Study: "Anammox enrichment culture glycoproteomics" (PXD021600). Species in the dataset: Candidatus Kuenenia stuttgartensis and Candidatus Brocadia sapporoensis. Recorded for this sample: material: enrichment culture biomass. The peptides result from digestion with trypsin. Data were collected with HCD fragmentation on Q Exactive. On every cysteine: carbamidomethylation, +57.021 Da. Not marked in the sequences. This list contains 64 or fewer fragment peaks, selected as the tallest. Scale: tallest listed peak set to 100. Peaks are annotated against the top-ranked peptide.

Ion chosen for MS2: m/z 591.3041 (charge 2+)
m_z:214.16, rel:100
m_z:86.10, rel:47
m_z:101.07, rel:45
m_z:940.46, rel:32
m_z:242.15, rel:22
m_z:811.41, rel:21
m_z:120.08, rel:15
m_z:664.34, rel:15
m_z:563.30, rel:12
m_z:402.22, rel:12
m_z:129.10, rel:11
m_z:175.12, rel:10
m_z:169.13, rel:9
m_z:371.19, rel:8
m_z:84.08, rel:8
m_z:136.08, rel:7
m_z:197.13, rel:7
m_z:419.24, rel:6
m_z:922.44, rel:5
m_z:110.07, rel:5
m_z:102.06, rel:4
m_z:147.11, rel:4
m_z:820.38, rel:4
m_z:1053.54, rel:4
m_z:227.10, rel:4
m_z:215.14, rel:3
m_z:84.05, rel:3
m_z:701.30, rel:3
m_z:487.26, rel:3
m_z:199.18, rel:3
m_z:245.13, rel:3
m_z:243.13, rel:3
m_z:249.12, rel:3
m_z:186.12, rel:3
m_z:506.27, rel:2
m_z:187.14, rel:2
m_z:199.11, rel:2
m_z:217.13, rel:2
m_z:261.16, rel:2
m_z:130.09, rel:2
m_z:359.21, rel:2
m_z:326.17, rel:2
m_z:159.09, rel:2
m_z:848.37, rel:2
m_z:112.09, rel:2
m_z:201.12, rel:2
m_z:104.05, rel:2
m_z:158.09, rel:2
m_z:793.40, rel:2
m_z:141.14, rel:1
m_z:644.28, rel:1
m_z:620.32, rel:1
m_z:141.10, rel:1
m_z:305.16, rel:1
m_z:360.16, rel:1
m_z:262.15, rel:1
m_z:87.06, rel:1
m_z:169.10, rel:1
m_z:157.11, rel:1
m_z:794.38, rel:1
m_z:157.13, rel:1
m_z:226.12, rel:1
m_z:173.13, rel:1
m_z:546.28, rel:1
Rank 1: no peptide assigned